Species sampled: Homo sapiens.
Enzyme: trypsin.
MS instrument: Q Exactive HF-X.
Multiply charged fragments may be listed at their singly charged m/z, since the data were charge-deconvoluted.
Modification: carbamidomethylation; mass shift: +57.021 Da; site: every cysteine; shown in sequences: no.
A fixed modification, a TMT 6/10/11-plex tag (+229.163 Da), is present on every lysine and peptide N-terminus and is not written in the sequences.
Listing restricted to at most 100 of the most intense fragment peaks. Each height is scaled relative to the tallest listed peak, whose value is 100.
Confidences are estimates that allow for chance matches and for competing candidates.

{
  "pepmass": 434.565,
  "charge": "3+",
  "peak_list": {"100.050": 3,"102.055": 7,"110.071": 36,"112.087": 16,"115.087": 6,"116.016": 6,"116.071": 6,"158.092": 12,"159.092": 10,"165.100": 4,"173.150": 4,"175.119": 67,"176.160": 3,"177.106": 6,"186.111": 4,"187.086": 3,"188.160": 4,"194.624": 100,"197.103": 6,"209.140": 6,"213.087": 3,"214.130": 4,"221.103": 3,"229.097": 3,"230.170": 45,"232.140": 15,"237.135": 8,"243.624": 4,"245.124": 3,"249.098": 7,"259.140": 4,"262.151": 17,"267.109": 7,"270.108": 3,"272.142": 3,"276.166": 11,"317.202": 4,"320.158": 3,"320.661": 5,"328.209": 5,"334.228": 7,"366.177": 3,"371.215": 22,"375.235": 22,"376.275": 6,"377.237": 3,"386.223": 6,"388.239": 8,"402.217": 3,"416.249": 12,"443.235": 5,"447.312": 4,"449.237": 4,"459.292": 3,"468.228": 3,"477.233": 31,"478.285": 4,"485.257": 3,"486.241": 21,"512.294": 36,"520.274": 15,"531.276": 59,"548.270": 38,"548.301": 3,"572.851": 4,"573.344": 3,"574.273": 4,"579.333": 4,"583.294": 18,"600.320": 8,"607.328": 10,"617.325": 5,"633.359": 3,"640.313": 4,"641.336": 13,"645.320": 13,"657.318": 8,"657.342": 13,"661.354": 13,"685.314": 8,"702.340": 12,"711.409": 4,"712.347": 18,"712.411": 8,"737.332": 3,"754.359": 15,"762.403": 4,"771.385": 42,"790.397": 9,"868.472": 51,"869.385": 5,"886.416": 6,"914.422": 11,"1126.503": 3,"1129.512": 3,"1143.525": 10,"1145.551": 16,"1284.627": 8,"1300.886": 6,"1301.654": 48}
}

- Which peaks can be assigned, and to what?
  imm(E) (102.055); imm(H) (110.071); imm(R-NH3) (112.087); y1-NH3 (158.092); y1 (175.119); intact tag (230.170); y2-NH3 (259.140); y2 (276.166); b1 (317.202); int EHV (366.177); y3 (375.235); a2 (449.237); b2 (477.233); y4 (512.294); a3 (520.274); b3 (548.270); a4 (633.359); y5 (641.336); b4 (661.354); a5 (762.403); b5 (790.397)

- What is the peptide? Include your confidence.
  SCALEHVTR, secure

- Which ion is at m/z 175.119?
  The ion y1 gives the peak at m/z 175.119; it corresponds to the last residue (R), charge 1+.

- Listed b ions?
  b1, b2, b3, b4 and b5.